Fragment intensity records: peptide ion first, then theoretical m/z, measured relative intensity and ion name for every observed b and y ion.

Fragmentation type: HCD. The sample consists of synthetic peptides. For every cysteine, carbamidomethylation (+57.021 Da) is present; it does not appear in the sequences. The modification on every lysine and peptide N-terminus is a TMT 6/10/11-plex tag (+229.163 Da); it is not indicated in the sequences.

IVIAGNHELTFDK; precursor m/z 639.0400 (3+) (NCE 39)
[
343.25;0.290 = b1
376.28;0.870 = y1
442.32;0.400 = b2
467.79;0.630 = b7 2+
491.30;0.380 = y2
532.31;0.730 = b8 2+
555.41;0.350 = b3
559.81;0.050 = y7 2+
588.85;0.110 = b9 2+
626.44;0.240 = b4
638.37;0.470 = y3
639.37;0.170 = b10 2+
683.47;0.370 = b5
739.42;0.650 = y4
797.51;1.000 = b6
852.50;0.430 = y5
934.57;0.020 = b7
981.55;0.150 = y6
1118.60;0.010 = y7
]

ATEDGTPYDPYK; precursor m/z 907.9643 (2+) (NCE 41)
[
301.21;0.280 = b1
376.28;0.500 = y1
402.26;0.160 = b2
531.30;0.140 = b3
539.34;0.160 = y2
636.39;1.000 = y3
646.32;0.490 = b4
703.35;0.210 = b5
751.42;0.040 = y4
804.39;0.170 = b6
1011.53;0.050 = y6
1064.51;0.020 = b8
1179.54;0.090 = b9
]

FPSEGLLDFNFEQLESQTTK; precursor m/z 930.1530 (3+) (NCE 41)
[
376.28;0.860 = y1
377.24;0.830 = b1
474.29;0.040 = b2
477.32;0.660 = y2
561.32;0.130 = b3
578.37;0.780 = y3
690.37;0.390 = b4
706.43;0.220 = y4
747.39;1.000 = b5
793.46;0.680 = y5
860.47;0.920 = b6
922.50;0.360 = y6
973.56;0.320 = b7
1035.59;0.130 = y7
1088.58;0.800 = b8
1163.65;0.060 = y8
1235.65;0.090 = b9
]

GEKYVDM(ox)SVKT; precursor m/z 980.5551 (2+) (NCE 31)
[
416.23;0.060 = b2
477.32;0.260 = y2
575.83;0.110 = b6 2+
576.39;0.100 = y3
663.42;0.130 = y4
772.94;0.070 = y9 2+
773.49;0.160 = b3
810.46;0.270 = y5
921.03;0.520 = b10 2+
925.49;0.060 = y6
936.56;0.150 = b4
1024.55;0.050 = y7
1035.62;0.180 = b5
1150.65;1.000 = b6
1187.62;0.070 = y8
1297.69;0.040 = b7
1483.79;0.100 = b9
]

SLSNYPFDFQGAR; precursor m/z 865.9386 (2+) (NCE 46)
[
175.12;0.700 = y1
246.16;0.070 = y2
303.18;0.150 = y3
317.20;1.000 = b1
430.29;0.430 = b2
431.24;0.080 = y4
517.32;0.490 = b3
578.30;0.880 = y5
631.36;0.900 = b4
693.33;0.070 = y6
794.42;0.250 = b5
840.40;0.040 = y7
937.45;0.110 = y8
1100.52;0.030 = y9
1153.57;0.030 = b8
1214.56;0.010 = y10
1301.59;0.020 = y11
]

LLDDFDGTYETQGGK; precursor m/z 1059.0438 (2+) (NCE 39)
[
343.25;1.000 = b1
376.28;0.450 = y1
433.30;0.180 = y2
456.34;0.410 = b2
490.32;0.720 = y3
571.37;0.830 = b3
618.38;0.310 = y4
686.39;0.920 = b4
719.42;0.450 = y5
833.46;0.170 = b5
848.47;0.180 = y6
948.49;0.610 = b6
1005.51;0.220 = b7
1011.53;0.230 = y7
1106.56;0.160 = b8
1169.60;0.400 = y9
1398.66;0.170 = b10
1431.70;0.180 = y11
]